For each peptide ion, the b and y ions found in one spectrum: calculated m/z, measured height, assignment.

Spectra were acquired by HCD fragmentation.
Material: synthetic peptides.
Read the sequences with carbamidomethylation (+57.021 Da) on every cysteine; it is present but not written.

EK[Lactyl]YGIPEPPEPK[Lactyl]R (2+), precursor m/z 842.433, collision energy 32
175.1190 = 161 "y_1"
330.1660 = 331 "b_2"
398.2216 = 181 "y_6^2"
472.2878 = 151 "y_3"
493.2293 = 78 "b_3"
511.2693 = 5 "y_8^2"
550.2507 = 156 "b_4"
601.3304 = 81 "y_4"
663.3348 = 67 "b_5"
677.8537 = 8 "y_11^2"
698.3832 = 69 "y_5"
760.3876 = 9 "b_6"
795.4359 = 425 "y_6"
889.4302 = 5 "b_7"
924.4785 = 3 "y_7"
1021.5313 = 999 "y_8"
1083.5356 = 15 "b_9"
1134.6154 = 7 "y_9"
1191.6368 = 85 "y_10"
1212.5782 = 7 "b_10"
1309.6311 = 11 "b_11"
1354.7002 = 34 "y_11"

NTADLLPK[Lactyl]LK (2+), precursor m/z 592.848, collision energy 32
147.1128 = 454 "y_1"
216.0979 = 599 "b_2"
260.1969 = 130 "y_2"
287.1350 = 35 "b_3"
402.1619 = 74 "b_4"
463.2531 = 21 "b_8^2"
557.3657 = 999 "y_4"
670.4498 = 255 "y_5"
725.3828 = 68 "b_7"
783.5339 = 92 "y_6"
898.5608 = 368 "y_7"
969.5979 = 370 "y_8"

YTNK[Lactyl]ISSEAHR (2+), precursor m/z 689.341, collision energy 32
175.1190 = 648 "y_1"
265.1183 = 160 "b_2"
312.1779 = 63 "y_2"
379.1612 = 38 "b_3"
383.2150 = 133 "y_3"
512.2576 = 118 "y_4"
533.7562 = 41 "b_9^2"
557.2860 = 148 "y_9^2"
579.2773 = 213 "b_4"
599.2896 = 283 "y_5"
602.2856 = 6 "b_10^2"
686.3217 = 999 "y_6"
692.3614 = 81 "b_5"
799.4057 = 778 "y_7"
999.5218 = 180 "y_8"
1113.5647 = 288 "y_9"
1203.5641 = 9 "b_10"
1214.6124 = 9 "y_10"

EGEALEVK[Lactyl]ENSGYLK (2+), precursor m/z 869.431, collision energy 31
147.1128 = 371 "y_1"
187.0713 = 303 "b_2"
260.1969 = 226 "y_2"
316.1139 = 524 "b_3"
387.1510 = 344 "b_4"
480.2816 = 199 "y_4"
500.2351 = 207 "b_5"
505.7613 = 23 "y_8^2"
529.2560 = 11 "b_9^2"
555.2955 = 85 "y_9^2"
567.3137 = 240 "y_5"
629.2777 = 193 "b_6"
676.3588 = 20 "y_11^2"
681.3566 = 402 "y_6"
711.8774 = 6 "y_12^2"
728.3461 = 72 "b_7"
776.3987 = 26 "y_13^2"
796.3779 = 1 "b_14^2"
810.3992 = 550 "y_7"
928.4622 = 38 "b_8"
1010.5153 = 999 "y_8"
1057.5048 = 16 "b_9"
1109.5837 = 723 "y_9"
1238.6263 = 767 "y_10"
1315.6012 = 6 "b_12"
1351.7103 = 333 "y_11"
1422.7474 = 102 "y_12"
1478.6646 = 2 "b_13"

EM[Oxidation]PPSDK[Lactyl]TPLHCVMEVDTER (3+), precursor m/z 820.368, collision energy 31
175.1190 = 663 "y_1"
277.0853 = 999 "b_2"
304.1616 = 40 "y_2"
310.1559 = 66 "y_5^2"
405.2092 = 652 "y_3"
471.1908 = 118 "b_4"
489.7317 = 90 "y_8^2"
520.2361 = 317 "y_4"
536.2368 = 118 "b_9^2"
558.2228 = 79 "b_5"
592.7788 = 53 "b_10^2"
619.3046 = 379 "y_5"
748.3472 = 292 "y_6"
879.3876 = 543 "y_7"
978.4561 = 460 "y_8"
1027.9470 = 16 "b_17^2"
1184.5504 = 40 "b_10"
1485.6825 = 18 "y_12"

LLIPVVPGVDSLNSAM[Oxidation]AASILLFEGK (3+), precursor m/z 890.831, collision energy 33
147.1128 = 54 "y_1"
204.1343 = 247 "y_2"
227.1754 = 999 "b_2"
333.1768 = 239 "y_3"
340.2595 = 134 "b_3"
437.3122 = 42 "b_4"
480.2453 = 439 "y_4"
536.3807 = 53 "b_5"
593.3293 = 284 "y_5"
598.3232 = 41 "y_11^2"
635.4490 = 168 "b_6"
706.4134 = 266 "y_6"
819.4974 = 114 "y_7"
906.5295 = 320 "y_8"
977.5666 = 303 "y_9"
1018.5221 = 203 "y_20^2"
1048.6038 = 242 "y_10"
1068.0563 = 24 "y_21^2"
1090.6506 = 37 "b_11"
1195.6392 = 185 "y_11"
1266.6763 = 62 "y_12"
1353.7083 = 57 "y_13"
1467.7512 = 77 "y_14"
1667.8673 = 21 "y_16"

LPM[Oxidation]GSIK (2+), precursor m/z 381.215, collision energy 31
147.1128 = 181 "y_1"
211.1441 = 29 "b_2"
260.1969 = 35 "y_2"
276.1465 = 17 "y_5^2"
324.6729 = 999 "y_6^2"
347.2289 = 17 "y_3"
358.1795 = 22 "b_3"
404.2504 = 51 "y_4"
415.2010 = 9 "b_4"
502.2330 = 56 "b_5"
551.2858 = 131 "y_5"
615.3171 = 14 "b_6"
648.3385 = 444 "y_6"

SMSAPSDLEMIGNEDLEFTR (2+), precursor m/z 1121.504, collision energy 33
175.1190 = 355 "y_1"
665.3617 = 270 "y_5"
1023.4742 = 233 "y_8"
1080.4956 = 999 "y_9"
1193.5797 = 341 "y_10"
1324.6201 = 268 "y_11"

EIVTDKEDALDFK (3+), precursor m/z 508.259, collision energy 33
147.1128 = 651 "y_1"
243.1339 = 325 "b_2"
294.1812 = 999 "y_2"
342.2024 = 222 "b_3"
409.2082 = 113 "y_3"
483.2505 = 231 "y_8^2"
522.2922 = 170 "y_4"
540.7640 = 287 "y_9^2"
591.2878 = 586 "y_10^2"
593.3293 = 153 "y_5"
640.8221 = 262 "y_11^2"
708.3563 = 224 "y_6"
837.3989 = 356 "y_7"
965.4938 = 103 "y_8"
1080.5208 = 195 "y_9"

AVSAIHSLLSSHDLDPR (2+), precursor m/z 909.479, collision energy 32
171.1128 = 42 "b_2"
175.1190 = 170 "y_1"
258.1448 = 15 "b_3"
272.1717 = 999 "y_2"
329.1819 = 91 "b_4"
387.1987 = 31 "y_3"
390.2242 = 5 "b_8^2"
442.2660 = 18 "b_5"
490.2822 = 6 "b_10^2"
500.2827 = 18 "y_4"
533.7982 = 10 "b_11^2"
579.3250 = 25 "b_6"
602.3276 = 28 "b_12^2"
615.3097 = 19 "y_5"
620.3200 = 5 "y_11^2"
688.8495 = 34 "y_12^2"
716.3832 = 3 "b_14^2"
745.3915 = 24 "y_13^2"
779.4410 = 53 "b_8"
780.9101 = 19 "y_14^2"
822.4230 = 11 "b_16^2"
824.4261 = 28 "y_15^2"
839.4006 = 13 "y_7"
892.5251 = 45 "b_9"
926.4326 = 41 "y_8"
979.5571 = 9 "b_10"
1039.5167 = 21 "y_9"
1152.6007 = 28 "y_10"
1239.6328 = 14 "y_11"
1376.6917 = 25 "y_12"
1431.7590 = 3 "b_14"
1489.7758 = 12 "y_13"
1546.7860 = 97 "b_15"

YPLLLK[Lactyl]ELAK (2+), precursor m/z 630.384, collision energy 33
147.1128 = 206 "y_1"
218.1499 = 189 "y_2"
261.1234 = 400 "b_2"
331.2340 = 102 "y_3"
374.2074 = 182 "b_3"
387.2420 = 20 "y_6^2"
460.2766 = 158 "y_4"
487.2915 = 143 "b_4"
548.8525 = 500 "y_9^2"
557.3314 = 27 "b_9^2"
600.3755 = 26 "b_5"
660.3926 = 347 "y_5"
773.4767 = 763 "y_6"
800.4916 = 28 "b_6"
886.5608 = 999 "y_7"
929.5342 = 61 "b_7"
999.6448 = 779 "y_8"
1096.6976 = 222 "y_9"

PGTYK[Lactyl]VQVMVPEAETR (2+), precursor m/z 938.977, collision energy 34
155.0815 = 206 "b_2"
175.1190 = 453 "y_1"
256.1292 = 375 "b_3"
276.1666 = 256 "y_2"
419.1925 = 161 "b_4"
476.2463 = 212 "y_4"
605.2889 = 45 "y_5"
619.3086 = 455 "b_5"
702.3417 = 717 "y_6"
718.3770 = 218 "b_6"
801.3976 = 302 "b_14^2"
801.4101 = 302 "y_7"
846.4356 = 165 "b_7"
932.4506 = 717 "y_8"
945.5040 = 125 "b_8"
1031.5190 = 697 "y_9"
1076.5444 = 77 "b_9"
1159.5776 = 999 "y_10"
1175.6129 = 68 "b_10"
1258.6460 = 954 "y_11"
1458.7621 = 316 "y_12"
1621.8254 = 87 "y_13"